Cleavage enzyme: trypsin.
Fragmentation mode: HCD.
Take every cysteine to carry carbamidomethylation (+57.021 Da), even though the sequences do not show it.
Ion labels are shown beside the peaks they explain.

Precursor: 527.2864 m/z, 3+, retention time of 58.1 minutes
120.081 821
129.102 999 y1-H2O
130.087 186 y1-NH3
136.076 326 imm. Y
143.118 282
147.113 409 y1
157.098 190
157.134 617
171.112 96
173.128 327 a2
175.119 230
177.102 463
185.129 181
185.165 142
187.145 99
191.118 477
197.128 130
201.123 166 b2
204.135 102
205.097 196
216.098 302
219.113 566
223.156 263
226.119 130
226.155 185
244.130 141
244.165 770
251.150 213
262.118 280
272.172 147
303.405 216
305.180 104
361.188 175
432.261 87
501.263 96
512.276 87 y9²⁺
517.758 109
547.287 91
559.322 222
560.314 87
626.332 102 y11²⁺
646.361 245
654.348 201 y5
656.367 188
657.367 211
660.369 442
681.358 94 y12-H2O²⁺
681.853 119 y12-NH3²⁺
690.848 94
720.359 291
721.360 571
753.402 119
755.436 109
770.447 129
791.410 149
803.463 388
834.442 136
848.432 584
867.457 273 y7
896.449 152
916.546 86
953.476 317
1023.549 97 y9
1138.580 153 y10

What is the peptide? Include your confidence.
LSQLDGVNVDTYKK
Probability correct: 90%
Runners-up: none in contention